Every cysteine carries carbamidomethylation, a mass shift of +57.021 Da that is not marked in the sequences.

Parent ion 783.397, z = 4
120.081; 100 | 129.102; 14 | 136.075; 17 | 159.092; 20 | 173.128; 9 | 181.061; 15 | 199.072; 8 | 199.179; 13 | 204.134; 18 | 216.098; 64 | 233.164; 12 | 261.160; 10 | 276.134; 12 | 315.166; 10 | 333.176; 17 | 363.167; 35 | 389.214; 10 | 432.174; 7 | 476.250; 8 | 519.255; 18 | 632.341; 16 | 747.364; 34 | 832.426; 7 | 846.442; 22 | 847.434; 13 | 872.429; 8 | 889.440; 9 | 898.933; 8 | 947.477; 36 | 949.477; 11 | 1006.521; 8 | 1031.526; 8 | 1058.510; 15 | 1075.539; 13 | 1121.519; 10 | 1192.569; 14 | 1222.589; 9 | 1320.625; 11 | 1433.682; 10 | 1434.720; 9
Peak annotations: y2 at 204.134; y3 at 333.176; y4 at 519.255; y5 at 632.341; y6 at 747.364; y7 at 846.442; y8 at 947.477; y9 at 1075.539; b2 at 216.098; b3 at 363.167; b4 at 476.250; b9 at 1031.526; y1-H2O at 129.102; y3-H2O at 315.166; y9-NH3 at 1058.510; y12-NH3 at 1433.682; b2-NH3 at 199.072; b16-H2O^2 at 889.440; internal FL-CO at 233.164; internal FL at 261.160; internal QF at 276.134; internal NTTD at 432.174; imm F at 120.081; imm Y at 136.075; imm W at 159.092
Suggested sequence: SQFLQAAERYGINTTDIFQTVDLWEGK
Probability: 0.99
PTMs: none
Formula: C141H212N36O45
Monoisotopic mass: 3129.5407 Da
Matched intensity: 78%
From protein: Transgelin-2 (TAGLN2, P37802)
Specificity: one end was not made by the enzyme
Order taken from the database: S1-Q2, Q5-R9, Y10-F18, G26-K27

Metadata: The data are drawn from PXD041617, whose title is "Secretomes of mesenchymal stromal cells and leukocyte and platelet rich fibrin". The sample analysed here came from Homo sapiens. Conditions of this sample: material: L-PRF conditioned medium; extract: conditioned medium, 3 kDa ultrafiltration. Enzyme: trypsin. Recorded with HCD fragmentation (instrument: LTQ Orbitrap Elite).